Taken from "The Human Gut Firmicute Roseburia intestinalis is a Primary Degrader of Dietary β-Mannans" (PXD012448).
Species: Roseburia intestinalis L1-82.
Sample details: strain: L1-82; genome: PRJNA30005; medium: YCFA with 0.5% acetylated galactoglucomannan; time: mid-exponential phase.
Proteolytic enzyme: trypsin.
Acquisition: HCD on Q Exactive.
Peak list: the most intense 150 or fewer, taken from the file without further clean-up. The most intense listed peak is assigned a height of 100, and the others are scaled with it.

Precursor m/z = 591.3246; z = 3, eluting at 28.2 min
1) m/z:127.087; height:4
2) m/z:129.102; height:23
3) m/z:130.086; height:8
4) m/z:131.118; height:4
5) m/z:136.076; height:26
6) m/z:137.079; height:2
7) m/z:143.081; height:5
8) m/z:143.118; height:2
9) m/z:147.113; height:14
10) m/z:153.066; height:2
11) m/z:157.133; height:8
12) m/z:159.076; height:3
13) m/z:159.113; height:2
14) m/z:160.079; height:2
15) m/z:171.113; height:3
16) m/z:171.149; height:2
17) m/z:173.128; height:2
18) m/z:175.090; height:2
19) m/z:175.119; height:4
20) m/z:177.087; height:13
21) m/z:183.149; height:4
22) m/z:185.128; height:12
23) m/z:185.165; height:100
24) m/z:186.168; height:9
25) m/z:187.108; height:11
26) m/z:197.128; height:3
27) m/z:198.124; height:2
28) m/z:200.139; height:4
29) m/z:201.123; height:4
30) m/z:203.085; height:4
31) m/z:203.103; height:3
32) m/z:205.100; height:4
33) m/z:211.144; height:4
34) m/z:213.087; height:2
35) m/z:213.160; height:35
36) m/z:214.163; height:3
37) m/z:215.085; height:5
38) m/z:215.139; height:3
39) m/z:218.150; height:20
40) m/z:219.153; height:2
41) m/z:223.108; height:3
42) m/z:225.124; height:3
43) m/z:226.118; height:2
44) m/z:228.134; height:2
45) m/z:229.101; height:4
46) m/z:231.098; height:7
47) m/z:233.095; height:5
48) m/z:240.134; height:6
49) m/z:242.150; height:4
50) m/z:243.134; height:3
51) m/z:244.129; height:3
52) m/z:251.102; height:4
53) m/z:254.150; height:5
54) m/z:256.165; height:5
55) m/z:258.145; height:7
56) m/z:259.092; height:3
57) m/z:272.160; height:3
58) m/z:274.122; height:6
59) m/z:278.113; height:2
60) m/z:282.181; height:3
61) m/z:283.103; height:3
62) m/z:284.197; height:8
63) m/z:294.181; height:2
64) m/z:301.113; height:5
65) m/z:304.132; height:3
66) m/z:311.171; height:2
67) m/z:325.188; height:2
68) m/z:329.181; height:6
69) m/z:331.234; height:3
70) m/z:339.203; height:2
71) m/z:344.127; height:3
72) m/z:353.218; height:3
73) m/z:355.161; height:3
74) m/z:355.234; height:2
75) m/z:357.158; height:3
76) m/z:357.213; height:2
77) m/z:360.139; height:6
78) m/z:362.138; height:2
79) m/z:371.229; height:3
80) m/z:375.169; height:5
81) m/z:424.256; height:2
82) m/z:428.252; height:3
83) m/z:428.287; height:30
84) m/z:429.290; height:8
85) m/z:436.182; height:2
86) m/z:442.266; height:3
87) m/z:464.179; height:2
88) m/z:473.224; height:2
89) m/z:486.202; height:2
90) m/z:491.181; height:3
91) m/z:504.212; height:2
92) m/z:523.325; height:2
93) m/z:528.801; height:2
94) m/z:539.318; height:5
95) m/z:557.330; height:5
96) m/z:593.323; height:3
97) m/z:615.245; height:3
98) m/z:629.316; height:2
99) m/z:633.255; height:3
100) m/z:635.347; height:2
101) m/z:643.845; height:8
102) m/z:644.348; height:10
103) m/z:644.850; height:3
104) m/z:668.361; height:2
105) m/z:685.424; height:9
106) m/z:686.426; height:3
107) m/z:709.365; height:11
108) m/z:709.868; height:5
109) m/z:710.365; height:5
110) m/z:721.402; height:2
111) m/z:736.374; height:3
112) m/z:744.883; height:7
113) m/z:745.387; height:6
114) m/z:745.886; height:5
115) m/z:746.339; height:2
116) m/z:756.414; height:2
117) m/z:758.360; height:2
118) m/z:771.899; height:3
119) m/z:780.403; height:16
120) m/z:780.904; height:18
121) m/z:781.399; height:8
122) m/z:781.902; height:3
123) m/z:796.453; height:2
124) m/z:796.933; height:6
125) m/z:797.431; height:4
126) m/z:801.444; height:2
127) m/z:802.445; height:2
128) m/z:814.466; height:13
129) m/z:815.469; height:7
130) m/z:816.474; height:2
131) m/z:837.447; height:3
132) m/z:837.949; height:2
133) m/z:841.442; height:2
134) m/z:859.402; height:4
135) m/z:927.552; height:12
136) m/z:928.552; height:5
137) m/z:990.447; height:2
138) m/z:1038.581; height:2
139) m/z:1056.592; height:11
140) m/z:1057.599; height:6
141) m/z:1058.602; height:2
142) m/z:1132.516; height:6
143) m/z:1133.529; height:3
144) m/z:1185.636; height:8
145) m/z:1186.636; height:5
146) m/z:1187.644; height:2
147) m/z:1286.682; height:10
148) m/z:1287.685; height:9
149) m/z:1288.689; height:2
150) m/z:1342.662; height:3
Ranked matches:
- VIAAMTEEIEKEPLAK (0.99)
Mods: none
Molecular formula: C78H134N18O26S
Bond coverage: 14 of 15
Protein's organism: Roseburia intestinalis
Order not fixed by the main ion series: V1-I2
Annotated peaks:
a2	185.165
b2	213.160
y4	428.287
y1-H2O	129.102
y2	218.150
y14++ iso1	780.904
y14++	780.403
y1	147.113
y7	814.466
y8	927.552
y12++	709.365
y9	1056.592
y11	1286.682
y11++ iso1	644.348
a2 iso1	186.168
y6	685.424
y11 iso1	1287.685
y10	1185.636
b3	284.197
y11++	643.845
y14++ iso2	781.399
y1-NH3	130.086
y4 iso1	429.290
TE internal	231.098
y7 iso1	815.469
EK internal	258.145
y13++	744.883
EK-H2O internal	240.134
y9 iso1	1057.599
AAM internal	274.122
y13++ iso1	745.387
TEE internal	360.139
y12++ iso2	710.365
y5	557.330
y12++ iso1	709.868
y8 iso1	928.552
MT internal	233.095
y13++ iso2	745.886
y10 iso1	1186.636
AAMT internal	375.169
y5-H2O	539.318
AA internal	143.081
IAA internal	256.165
MT-H2O internal	215.085
y2-H2O	200.139
PL-CO internal	183.149
PL internal	211.144
AM internal	203.085
y2-NH3	201.123
MT-CO internal	205.100
y6 iso1	686.426
y3	331.234
b2 iso1	214.163
EI-H2O internal	225.124
AMT internal	304.132
y14++ iso3	781.902
PLA internal	282.181
y10++	593.323
TE-CO internal	203.103
MTE-H2O internal	344.127
EE internal	259.092
EI-CO internal	215.139
y13-NH3++	736.374
y11++ iso2	644.850
MTEE internal	491.181
EI internal	243.134
y9++	528.801
y11 iso2	1288.689
y7 iso2	816.474
AM-CO internal	175.090
TE-H2O internal	213.087
y9 iso2	1058.602
y10 iso2	1187.644
b4	355.234
TEEI internal	473.224
y2 iso1	219.153
y9-H2O	1038.581
MTE internal	362.138
y7-H2O	796.453
Probable second peptide in the scan: IASVAVEGNYSA [z=2] - y2 177.087, b2 185.128, b3 272.160, b4 371.229, b5 442.266, b9 841.442